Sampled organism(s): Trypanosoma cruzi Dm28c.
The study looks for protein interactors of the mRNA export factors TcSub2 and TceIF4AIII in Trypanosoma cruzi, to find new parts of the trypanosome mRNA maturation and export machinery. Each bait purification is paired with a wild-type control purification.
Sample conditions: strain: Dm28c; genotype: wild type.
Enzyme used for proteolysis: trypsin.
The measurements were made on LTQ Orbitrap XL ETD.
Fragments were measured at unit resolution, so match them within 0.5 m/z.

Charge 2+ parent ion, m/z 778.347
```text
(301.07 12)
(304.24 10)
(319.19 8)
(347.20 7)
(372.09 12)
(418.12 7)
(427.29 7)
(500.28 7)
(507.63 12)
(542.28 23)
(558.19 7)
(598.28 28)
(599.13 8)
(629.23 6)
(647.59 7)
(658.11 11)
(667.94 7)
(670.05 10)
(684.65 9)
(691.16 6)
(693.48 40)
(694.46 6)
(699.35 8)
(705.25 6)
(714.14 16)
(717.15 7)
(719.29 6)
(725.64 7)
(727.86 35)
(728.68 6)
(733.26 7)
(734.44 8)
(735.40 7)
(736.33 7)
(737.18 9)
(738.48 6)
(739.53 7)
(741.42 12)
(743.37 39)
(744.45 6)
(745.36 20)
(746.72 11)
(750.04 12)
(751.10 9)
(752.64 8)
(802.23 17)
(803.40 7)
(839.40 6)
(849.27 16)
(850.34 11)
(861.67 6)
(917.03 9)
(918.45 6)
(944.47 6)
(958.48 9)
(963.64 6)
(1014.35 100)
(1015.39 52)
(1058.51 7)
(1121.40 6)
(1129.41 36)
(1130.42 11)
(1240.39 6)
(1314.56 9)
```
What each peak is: 598.28: y4, 745.36: y5, 802.23: y6, 1014.35: y8, 507.63: y8 2+, 1129.41: y9, 629.23: y10 2+, 1314.56: y11, 693.48: y12 2+, 427.29: b5, 542.28: b6, 958.48: b10, 1121.40: b11, 418.12: y3-NH3, 1240.39: y10-NH3, 736.33: b8-H2O, 599.13: y4 13C, 803.40: y6 13C, 1015.39: y8 13C, 1130.42: y9 13C
Peptide call: VAAGQDPDGFYQC[Carbamidomethyl]K
P(correct): 0.99
Chemical formula: C67H98N18O23S
Theoretical neutral mass: 1554.6773 Da
Measured neutral mass: 1554.679 Da
Order not shown by the fragments: V1-A2, P7-D8, Q12-K14